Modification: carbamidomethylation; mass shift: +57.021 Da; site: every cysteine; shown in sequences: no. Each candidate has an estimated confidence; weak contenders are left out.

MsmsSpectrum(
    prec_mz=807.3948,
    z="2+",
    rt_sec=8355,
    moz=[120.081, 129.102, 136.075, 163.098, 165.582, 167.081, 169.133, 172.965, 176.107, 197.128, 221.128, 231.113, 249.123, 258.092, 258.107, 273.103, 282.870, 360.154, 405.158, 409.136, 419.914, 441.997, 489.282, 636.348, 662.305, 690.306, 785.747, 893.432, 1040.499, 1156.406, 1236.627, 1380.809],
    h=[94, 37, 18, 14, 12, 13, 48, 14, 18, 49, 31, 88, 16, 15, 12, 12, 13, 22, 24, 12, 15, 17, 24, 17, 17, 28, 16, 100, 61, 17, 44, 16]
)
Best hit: FTEPVFPCFWVGK [99%]
Formula: C80H108N16O18S; Intensity explained: 75%; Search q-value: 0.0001; Source protein: B30.2/SPRY domain-containing protein (LOC115570588, A0A671Y6K9); Residues the ladder does not order: F1-T2, P4-V5, P7-C8, W10-K13
Annotation: 120.081 Imm-F, 129.102 y1-H2O+, 169.133 int(PV-CO), 197.128 int(PV), 221.128 a2+, 231.113 b2-H2O+, 249.123 b2+, 258.092 int(PC), 360.154 b3-H2O+, 405.158 int(FPC), 489.282 y4+, 636.348 y5+, 690.306 int(PCFWV), 893.432 y7+, 1040.499 y8+, 1236.627 y10+

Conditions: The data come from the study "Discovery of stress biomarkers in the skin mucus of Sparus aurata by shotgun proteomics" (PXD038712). Material from Sparus aurata was analysed. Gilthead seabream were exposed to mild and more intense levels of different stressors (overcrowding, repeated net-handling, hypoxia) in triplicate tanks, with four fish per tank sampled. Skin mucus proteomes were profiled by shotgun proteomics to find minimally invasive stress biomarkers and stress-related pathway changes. The protease used was trypsin. Instrument: Q Exactive.